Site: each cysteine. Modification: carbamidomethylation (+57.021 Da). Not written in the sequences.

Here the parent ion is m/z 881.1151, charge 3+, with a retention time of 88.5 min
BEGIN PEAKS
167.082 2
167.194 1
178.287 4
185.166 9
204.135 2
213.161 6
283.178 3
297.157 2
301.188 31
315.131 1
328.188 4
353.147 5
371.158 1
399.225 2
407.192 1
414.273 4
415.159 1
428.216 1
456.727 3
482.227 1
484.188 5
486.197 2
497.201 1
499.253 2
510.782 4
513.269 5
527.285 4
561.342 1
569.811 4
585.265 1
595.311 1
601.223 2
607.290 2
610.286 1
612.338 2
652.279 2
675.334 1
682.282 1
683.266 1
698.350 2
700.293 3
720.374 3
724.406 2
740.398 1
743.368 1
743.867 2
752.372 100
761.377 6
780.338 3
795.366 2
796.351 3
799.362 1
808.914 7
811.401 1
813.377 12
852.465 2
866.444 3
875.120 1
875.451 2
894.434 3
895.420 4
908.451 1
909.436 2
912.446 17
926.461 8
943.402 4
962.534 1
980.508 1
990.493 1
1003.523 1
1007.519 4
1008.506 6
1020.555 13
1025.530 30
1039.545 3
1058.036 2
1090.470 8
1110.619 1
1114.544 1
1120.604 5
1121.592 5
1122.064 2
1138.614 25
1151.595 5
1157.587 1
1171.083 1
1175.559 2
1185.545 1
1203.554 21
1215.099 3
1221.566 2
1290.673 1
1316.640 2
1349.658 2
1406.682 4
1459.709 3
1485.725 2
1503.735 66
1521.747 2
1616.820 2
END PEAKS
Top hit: IVDAQGNDVLIPGT[Dehydrated]DMPAQYFLPGK
Chance of being right: 50%
Alternative assignments: IVDAQGNDVLIPGTD[Dehydrated]MPAQYFLPGK (40%)
The fragments leave the site open.
Protein's organism: Escherichia coli
Fragment matches, assuming the first:
y14(2+): 752.37
y14: 1503.74
y3: 301.19
b10: 1025.53
b11: 1138.61
b9: 912.45
y9: 1020.56
b8: 813.38
a2: 185.17
y15(2+): 808.91
b2: 213.16
b10-NH3: 1008.51
internal-PGT[Dehydrated]DM: 484.19
b11-NH3: 1121.59
b11-H2O: 1120.60
internal-PGT[Dehydrated]D: 353.15
y10: 1151.60
b10-H2O: 1007.52
y9(2+): 510.78
b3: 328.19
b5: 527.29
b9-NH3: 895.42
y13: 1406.68
y4: 414.27
y3-H2O: 283.18
b9-H2O: 894.43
b8-NH3: 796.35
y23(2+): 1215.10
internal-PAQYFL: 720.37
y15: 1616.82
prec-NH3(3+): 875.45
y7: 852.47
y14-H2O: 1485.73
b4: 399.23
y2: 204.14
b7: 698.35
internal-PAQYF: 607.29
y6: 724.41
b8-H2O: 795.37
y12: 1349.66
y21(2+): 1122.06
y20(2+): 1058.04
y14-H2O(2+) M+1: 743.87
internal-PAQ: 297.16
y14-H2O(2+): 743.37
internal-DAQ: 315.13
y12(2+): 675.33
y5: 561.34
prec-H2O(3+): 875.12
y9-NH3: 1003.52
internal-QGND: 415.16
a11: 1110.62
y22(2+): 1157.59

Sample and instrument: Sampled organism(s): Escherichia coli. Whole-cell cross-linking of E. coli, RpoB pull-down, digestion, peptide size-exclusion chromatography fractionation; LC-MS/MS on Orbitrap Fusion Lumos. Recorded for this sample: fraction: peptide SEC fraction 8. The sample was digested using trypsin. The mass spectrometer used was Orbitrap Fusion Lumos, with HCD as the fragmentation method.